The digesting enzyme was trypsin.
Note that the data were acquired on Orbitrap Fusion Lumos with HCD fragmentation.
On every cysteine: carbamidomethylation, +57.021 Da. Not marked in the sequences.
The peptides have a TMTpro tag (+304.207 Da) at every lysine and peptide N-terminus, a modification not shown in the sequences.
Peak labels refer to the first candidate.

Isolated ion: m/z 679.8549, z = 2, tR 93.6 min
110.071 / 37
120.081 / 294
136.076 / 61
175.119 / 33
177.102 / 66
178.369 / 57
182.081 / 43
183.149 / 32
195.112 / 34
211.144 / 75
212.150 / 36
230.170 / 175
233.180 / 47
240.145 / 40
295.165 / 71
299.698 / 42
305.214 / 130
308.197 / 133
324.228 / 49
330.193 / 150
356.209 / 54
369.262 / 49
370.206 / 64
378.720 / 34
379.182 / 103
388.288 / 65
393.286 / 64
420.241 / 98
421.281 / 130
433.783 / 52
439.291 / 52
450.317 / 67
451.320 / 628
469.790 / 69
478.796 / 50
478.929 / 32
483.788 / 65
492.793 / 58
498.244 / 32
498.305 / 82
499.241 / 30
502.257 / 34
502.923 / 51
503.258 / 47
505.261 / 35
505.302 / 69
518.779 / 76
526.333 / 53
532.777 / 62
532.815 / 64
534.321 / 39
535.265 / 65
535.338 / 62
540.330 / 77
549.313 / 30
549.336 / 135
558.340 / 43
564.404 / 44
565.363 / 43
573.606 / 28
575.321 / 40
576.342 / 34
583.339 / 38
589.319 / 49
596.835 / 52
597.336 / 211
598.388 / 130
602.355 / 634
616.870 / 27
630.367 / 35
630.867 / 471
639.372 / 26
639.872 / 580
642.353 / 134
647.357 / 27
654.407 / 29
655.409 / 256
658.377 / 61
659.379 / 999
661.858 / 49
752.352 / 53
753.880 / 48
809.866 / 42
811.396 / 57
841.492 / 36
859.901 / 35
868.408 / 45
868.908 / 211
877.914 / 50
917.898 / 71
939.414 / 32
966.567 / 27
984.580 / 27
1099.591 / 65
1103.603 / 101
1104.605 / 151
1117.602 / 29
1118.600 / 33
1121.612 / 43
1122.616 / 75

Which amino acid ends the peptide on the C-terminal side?
It is tyrosine (Y).

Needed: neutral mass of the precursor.
First m/z − 1.00728, then × 2: 1357.695 Da.

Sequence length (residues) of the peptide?
The peptide is 8 residues long.

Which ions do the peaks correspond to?
y1 +Y at 182.08, y2 +L at 295.17, y4 +PL at 505.30, y5 +P at 602.36, b1 +D at 420.24, b2 +R at 576.34, b6(2+) at 532.78, b7(2+) +L at 589.32, y7-H3PO4 at 841.49, b3-H3PO4 at 659.38, b4-H3PO4(2+) at 378.72, b6-H3PO4 at 966.57, b6-H3PO4(2+) at 483.79, b7-H3PO4(2+) at 540.33, precursor-H3PO4(2+) at 630.87, int(PPL) at 308.20, int(PLL) at 324.23, int(PPLL) at 421.28, Y immonium at 136.08, tag ion at 305.21

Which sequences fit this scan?
DRT[Phospho]PPLLY
Match confidence: 99%
Lower-ranked matches: none

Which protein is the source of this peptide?
RNA-binding protein 15 (Rbm15, Q0VBL3), residues 565 to 572.